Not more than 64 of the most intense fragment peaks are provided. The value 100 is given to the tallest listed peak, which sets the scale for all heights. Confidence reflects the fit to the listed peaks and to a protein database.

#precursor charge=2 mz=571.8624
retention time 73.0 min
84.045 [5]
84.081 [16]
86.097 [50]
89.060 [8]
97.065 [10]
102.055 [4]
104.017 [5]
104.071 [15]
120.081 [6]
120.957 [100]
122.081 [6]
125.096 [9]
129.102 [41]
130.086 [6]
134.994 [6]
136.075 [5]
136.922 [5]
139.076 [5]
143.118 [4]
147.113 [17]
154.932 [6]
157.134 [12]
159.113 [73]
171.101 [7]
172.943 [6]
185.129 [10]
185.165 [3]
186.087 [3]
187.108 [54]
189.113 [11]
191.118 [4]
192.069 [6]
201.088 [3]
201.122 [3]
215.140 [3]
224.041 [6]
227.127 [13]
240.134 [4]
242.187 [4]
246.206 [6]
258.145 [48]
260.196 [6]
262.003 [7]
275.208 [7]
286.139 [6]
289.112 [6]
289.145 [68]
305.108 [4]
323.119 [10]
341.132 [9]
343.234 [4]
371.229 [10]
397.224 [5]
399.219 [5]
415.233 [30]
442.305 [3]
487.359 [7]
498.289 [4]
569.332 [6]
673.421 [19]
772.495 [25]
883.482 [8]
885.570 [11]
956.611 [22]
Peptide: SVALVADVLKK 0.99
Mods: none
Chemical formula: C52H95N13O15
Bonds covered: 7 of 10
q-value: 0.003
From protein: ATP synthase subunit alpha (atpA, A0A2Z6B2K2)
Protein's organism: Desulfovibrio ferrophilus
Precursor neutral mass: 1141.710 Da
Residues whose order the peaks leave open: S1-V2, A6-D7, V8-L9
Explained peaks:
84.081	Imm-K-NH3
86.097	Imm-L/I
129.102	y1-H2O
130.086	y1-NH3
147.113	y1
159.113	a2
187.108	b2
240.134	b3-H2O
258.145	b3
275.208	y2
286.139	internal VAD
343.234	a4
371.229	b4
487.359	y4
673.421	y6
772.495	y7
885.570	y8
956.611	y9

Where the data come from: Sample from Desulfovibrio ferrophilus. The study looks for proteins that may take part in cathodic electron uptake by the iron-corroding sulfate reducer Desulfovibrio ferrophilus IS5. Whole-cell proteomes were profiled. Whole cells lysed with SDS, trypsin digestion, formic acid quench, C18 spin-column desalting; Acquity M-Class UPLC with Orbitrap Q Exactive HF-X; Byonic database search. The digest was prepared with trypsin.